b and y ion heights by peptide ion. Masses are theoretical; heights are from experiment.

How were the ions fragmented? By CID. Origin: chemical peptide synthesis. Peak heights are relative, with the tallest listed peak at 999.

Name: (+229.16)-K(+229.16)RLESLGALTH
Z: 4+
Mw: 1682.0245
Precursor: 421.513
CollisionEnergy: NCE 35
mzs: [156.077, 248.515, 257.124, 329.223, 349.695, 358.234, 370.208, 372.268, 395.929, 414.217, 414.936, 438.615, 441.246, 470.759, 476.310, 493.332, 498.267, 509.992, 536.848, 593.390, 611.351, 621.900, 657.419, 698.383, 713.961]
intensities: [370, 30, 40, 170, 20, 60, 20, 30, 50, 70, 60, 500, 10, 10, 589, 20, 70, 320, 20, 30, 10, 120, 999, 20, 699]
ann: ["y1", "b2 3+", "y2", "b4 3+", "y7 2+", "b5 3+", "y3", "b2 2+", "b6 3+", "y8 2+", "b7 3+", "b8 3+", "y4", "y9 2+", "b9 3+", "b4 2+", "y5", "b10 3+", "b5 2+", "b6 2+", "y6", "b7 2+", "b8 2+", "y7", "b9 2+"]

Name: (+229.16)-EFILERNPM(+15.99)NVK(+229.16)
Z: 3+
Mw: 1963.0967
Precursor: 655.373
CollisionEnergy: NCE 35
mzs: [376.276, 509.300, 552.313, 566.322, 589.387, 619.365, 803.453, 861.492]
intensities: [333, 333, 999, 999, 333, 333, 666, 333]
ann: ["y1", "b6 2+", "y7 2+", "b7 2+", "y3", "b3", "y11 2+", "b5"]

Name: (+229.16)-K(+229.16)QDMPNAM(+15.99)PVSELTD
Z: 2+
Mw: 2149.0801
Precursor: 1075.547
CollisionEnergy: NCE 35
mzs: [587.428, 622.347, 695.865, 715.487, 744.391, 760.372, 793.925, 830.514, 837.441, 901.963, 958.505, 961.554, 978.445, 1009.029, 1172.650, 1189.541, 1243.687, 1320.581, 1390.722]
intensities: [71, 107, 285, 36, 36, 250, 357, 999, 107, 464, 464, 392, 36, 321, 71, 107, 214, 250, 464]
ann: ["b1", "b7 2+", "b8 2+", "b2", "b9 2+", "y7", "b10 2+", "b3", "b11 2+", "b12 2+", "b13 2+", "b4", "y9", "b14 2+", "b6", "y11", "b7", "y12", "b8"]

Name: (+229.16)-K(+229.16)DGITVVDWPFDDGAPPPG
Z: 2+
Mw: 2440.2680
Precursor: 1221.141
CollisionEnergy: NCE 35
mzs: [367.198, 587.428, 702.455, 736.929, 759.477, 785.456, 858.990, 872.378, 916.503, 969.431, 973.608, 1002.528, 1038.046, 1072.677, 1086.573, 1135.099, 1155.510, 1171.745, 1183.625, 1286.772, 1472.851, 1716.973, 1739.828, 1832.000, 1947.026]
intensities: [270, 40, 270, 50, 20, 20, 20, 60, 120, 80, 350, 180, 460, 120, 130, 30, 350, 180, 20, 999, 320, 20, 30, 60, 70]
ann: ["y4", "b1", "b2", "b9 2+", "b3", "b10 2+", "b11 2+", "y9", "b12 2+", "y10", "b5", "b14 2+", "b15 2+", "b6", "b16 2+", "b17 2+", "y11", "b7", "b18 2+", "b8", "b9", "b11", "y17", "b12", "b13"]

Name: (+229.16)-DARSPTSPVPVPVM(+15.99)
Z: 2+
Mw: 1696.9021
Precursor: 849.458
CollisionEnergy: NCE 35
mzs: [345.197, 362.174, 558.296, 570.814, 572.335, 619.341, 659.367, 668.875, 717.401, 754.417, 766.935, 944.500, 1039.549, 1126.581, 1140.621, 1336.742, 1353.719, 1532.863]
intensities: [143, 449, 184, 204, 61, 224, 61, 979, 163, 41, 999, 61, 41, 20, 816, 918, 143, 20]
ann: ["b1", "y3", "y5", "b9 2+", "b3", "b10 2+", "b4", "b11 2+", "b12 2+", "y7", "b13 2+", "b7", "y10", "y11", "b9", "b11", "y13", "b13"]

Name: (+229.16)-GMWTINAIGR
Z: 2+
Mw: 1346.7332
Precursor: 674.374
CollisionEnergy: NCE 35
mzs: [232.140, 287.192, 345.224, 416.262, 418.232, 530.305, 531.282, 604.311, 643.389, 705.359, 744.436, 818.443, 930.516, 932.486, 1003.523, 1061.556, 1116.607, 1173.629]
intensities: [80, 440, 100, 190, 599, 290, 70, 529, 420, 979, 649, 629, 869, 649, 999, 300, 370, 400]
ann: ["y2", "b1", "y3", "y4", "b2", "y5", "y9 2+", "b3", "y6", "b4", "y7", "b5", "y8", "b6", "b7", "y9", "b8", "b9"]

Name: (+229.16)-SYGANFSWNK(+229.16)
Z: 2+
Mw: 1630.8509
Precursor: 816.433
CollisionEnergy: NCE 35
mzs: [317.202, 376.276, 455.753, 480.266, 490.319, 537.287, 608.324, 658.335, 676.398, 722.367, 763.430, 869.435, 910.498, 956.468, 1024.541, 1095.578, 1142.547, 1152.600, 1256.590, 1315.663]
intensities: [450, 549, 10, 460, 729, 360, 470, 40, 649, 699, 999, 559, 509, 480, 460, 300, 180, 689, 490, 500]
ann: ["b1", "y1", "y5 2+", "b2", "y2", "b3", "b4", "y9 2+", "y3", "b5", "y4", "b6", "y5", "b7", "y6", "y7", "b8", "y8", "b9", "y9"]

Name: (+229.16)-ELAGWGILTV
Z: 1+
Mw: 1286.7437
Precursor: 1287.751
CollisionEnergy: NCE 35
mzs: [359.213, 472.297, 543.334, 600.355, 786.435, 843.456, 929.545, 956.540, 1069.624, 1170.672]
intensities: [20, 90, 180, 210, 350, 649, 20, 999, 999, 529]
ann: ["b1", "b2", "b3", "b4", "b5", "b6", "y9", "b7", "b8", "b9"]

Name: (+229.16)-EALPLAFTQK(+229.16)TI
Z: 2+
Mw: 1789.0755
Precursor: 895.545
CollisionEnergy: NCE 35
mzs: [359.213, 430.250, 543.334, 590.407, 624.382, 640.387, 718.466, 753.471, 779.474, 819.514, 824.508, 829.998, 966.582, 971.576, 1037.619, 1072.624, 1150.703, 1200.683, 1247.756, 1360.840, 1431.877]
intensities: [200, 380, 539, 60, 20, 30, 50, 110, 160, 130, 120, 140, 160, 70, 130, 40, 40, 30, 999, 90, 80]
ann: ["b1", "b2", "b3", "y3", "y9 2+", "b4", "y4", "b5", "b10 2+", "y5", "b6", "b11 2+", "y6", "b7", "y7", "b8", "y8", "b9", "y9", "y10", "y11"]

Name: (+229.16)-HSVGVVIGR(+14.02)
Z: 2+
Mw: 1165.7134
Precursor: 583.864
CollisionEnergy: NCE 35
mzs: [189.135, 246.156, 305.679, 355.213, 359.240, 367.229, 404.748, 454.261, 458.309, 461.290, 489.800, 553.330, 557.377, 610.351, 614.398, 709.419, 713.467, 800.499, 808.488, 921.572, 978.593]
intensities: [70, 30, 40, 190, 70, 350, 240, 210, 80, 40, 40, 200, 70, 110, 410, 340, 320, 999, 350, 160, 210]
ann: ["y1", "y2", "b4 2+", "b5 2+", "y3", "b1", "b6 2+", "b2", "y4", "b7 2+", "b8 2+", "b3", "y5", "b4", "y6", "b5", "y7", "y8", "b6", "b7", "b8"]

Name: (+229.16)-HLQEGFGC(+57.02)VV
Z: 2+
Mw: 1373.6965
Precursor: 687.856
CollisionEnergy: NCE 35
mzs: [217.155, 367.229, 377.185, 397.722, 434.207, 471.256, 480.313, 499.766, 579.782, 581.275, 608.372, 629.316, 638.297, 737.414, 767.339, 794.436, 895.398, 941.504, 998.526, 1158.556]
intensities: [10, 20, 20, 30, 20, 60, 80, 200, 999, 40, 100, 829, 140, 100, 40, 50, 30, 220, 70, 60]
ann: ["y2", "b1", "y3", "b5 2+", "y4", "b6 2+", "b2", "b7 2+", "b8 2+", "y5", "b3", "b9 2+", "y6", "b4", "y7", "b5", "y8", "b6", "b7", "b8"]